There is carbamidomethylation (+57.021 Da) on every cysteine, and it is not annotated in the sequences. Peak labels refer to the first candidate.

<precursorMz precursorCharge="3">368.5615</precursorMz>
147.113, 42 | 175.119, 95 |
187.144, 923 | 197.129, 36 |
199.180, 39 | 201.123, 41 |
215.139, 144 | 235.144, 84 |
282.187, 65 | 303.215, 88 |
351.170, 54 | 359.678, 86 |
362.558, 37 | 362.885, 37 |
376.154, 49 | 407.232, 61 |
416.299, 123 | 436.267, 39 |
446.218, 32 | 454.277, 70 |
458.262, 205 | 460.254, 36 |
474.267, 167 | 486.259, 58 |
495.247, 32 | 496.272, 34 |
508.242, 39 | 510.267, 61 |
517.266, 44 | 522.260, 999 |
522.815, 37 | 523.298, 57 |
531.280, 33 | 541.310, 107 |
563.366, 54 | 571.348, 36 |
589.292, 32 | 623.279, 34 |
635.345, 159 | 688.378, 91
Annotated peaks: 175.119 = y1 +R | 303.215 = y2 +K | 416.299 = y3 +L | 563.366 = y4 +F | 282.187 = y4++ | 454.277 = b4 | 541.310 = b5 +S | 688.378 = b6 +F | 436.267 = b4-H2O | 523.298 = b5-H2O | 362.558 = precursor-H2O+++ | 362.885 = precursor-NH3+++
Peptide: RPLSSFLKR [0.99]
PTMs: none | Precursor error: +1.4 ppm | Intensity explained: 19% | Taxon: Toxoplasma gondii | Order not fixed by the main ion series: R1-S4

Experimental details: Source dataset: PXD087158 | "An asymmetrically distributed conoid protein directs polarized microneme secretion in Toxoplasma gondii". The biological material was derived from Toxoplasma gondii ME49. Proximity-labelling proteomics in Toxoplasma gondii to map protein neighbourhoods of the inner conoid. CF5-TurboID samples were compared with cytosolic TurboID controls, and N- and C-terminal ICAT TurboID fusions were compared with matching controls, with two to three biological replicates each. The digesting enzyme was trypsin.